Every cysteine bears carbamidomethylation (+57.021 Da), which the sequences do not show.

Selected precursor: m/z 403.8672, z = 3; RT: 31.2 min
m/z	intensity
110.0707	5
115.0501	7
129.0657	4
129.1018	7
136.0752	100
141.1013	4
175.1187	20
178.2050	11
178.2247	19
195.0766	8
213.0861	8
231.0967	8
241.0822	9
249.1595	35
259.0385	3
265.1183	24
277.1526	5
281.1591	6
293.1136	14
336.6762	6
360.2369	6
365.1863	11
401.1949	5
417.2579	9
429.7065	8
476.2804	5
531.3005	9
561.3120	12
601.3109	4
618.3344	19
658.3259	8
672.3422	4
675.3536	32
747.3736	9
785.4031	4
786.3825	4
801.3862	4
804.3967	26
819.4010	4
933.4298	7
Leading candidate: LYEEGSNK(+114.04)R [almost certain]
Chemical formula: C50H80N16O19; Calculated monoisotopic mass: 1208.5786 Da; Intensity explained: 64%; Neutral mass: 1208.580 Da; Residues the ladder does not order: L1-Y2
What each peak is: 136.08 immonium Y, 249.16 a2, 675.35 y5, 804.40 y6, 265.12 int(YE-CO), 175.12 y1, 618.33 y4, 293.11 int(YE), 417.26 y2, 531.30 y3, 658.33 y5-NH3, 933.43 y7, 277.15 b2, 786.38 y6-H2O, 601.31 y4-NH3

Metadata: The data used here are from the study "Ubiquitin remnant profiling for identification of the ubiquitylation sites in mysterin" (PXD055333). Species of origin: Homo sapiens. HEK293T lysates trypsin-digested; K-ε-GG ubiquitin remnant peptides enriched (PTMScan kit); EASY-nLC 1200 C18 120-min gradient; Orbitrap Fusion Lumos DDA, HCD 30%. Sample details: strain: HEK293T; material: cells; genotype: mysterin ATPase mutant (K2426A/K2775A) overexpression; extract: K-ε-GG ubiquitin remnant peptide enrichment. The sample was digested using trypsin. The measurements used Orbitrap Fusion Lumos as the mass spectrometer and HCD for fragmentation.